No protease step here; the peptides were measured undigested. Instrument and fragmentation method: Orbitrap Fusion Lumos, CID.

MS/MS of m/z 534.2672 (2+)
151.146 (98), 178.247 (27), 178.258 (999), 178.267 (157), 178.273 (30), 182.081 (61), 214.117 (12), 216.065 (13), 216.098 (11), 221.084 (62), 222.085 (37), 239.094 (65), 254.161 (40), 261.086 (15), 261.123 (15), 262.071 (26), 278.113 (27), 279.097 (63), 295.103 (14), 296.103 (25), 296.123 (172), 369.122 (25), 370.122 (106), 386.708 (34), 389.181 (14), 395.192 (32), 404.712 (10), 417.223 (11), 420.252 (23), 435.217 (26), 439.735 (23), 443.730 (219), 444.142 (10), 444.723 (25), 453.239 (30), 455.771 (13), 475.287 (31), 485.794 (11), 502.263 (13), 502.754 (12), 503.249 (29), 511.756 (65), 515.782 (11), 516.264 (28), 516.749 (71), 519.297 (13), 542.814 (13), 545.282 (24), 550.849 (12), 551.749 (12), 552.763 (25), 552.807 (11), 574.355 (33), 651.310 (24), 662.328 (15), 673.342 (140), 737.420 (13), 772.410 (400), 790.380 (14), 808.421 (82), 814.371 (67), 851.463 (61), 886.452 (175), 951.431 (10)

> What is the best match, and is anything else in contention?
RPYQGAVNY
Estimated confidence: 99%

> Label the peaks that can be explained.
182.081: y1
254.161: b2
278.113: y2-H2O
279.097: y2-NH3
296.123: y2
386.708: b7++
389.181: int(PYQ)
395.192: y3
417.223: b3
435.217: b8-NH3++
443.730: b8++
545.282: b4
651.310: y6
673.342: b6
772.410: b7
814.371: y7
886.452: b8

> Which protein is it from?
Zinc finger protein 792 (ZNF792, Q3KQV3), residues 609 to 617.

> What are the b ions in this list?
b2, b3, b4, b6, b7 and b8.

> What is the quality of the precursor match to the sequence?
The expected m/z is 534.2671, making the error +0.2 ppm.

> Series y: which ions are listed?
y1, y2, y3, y6 and y7.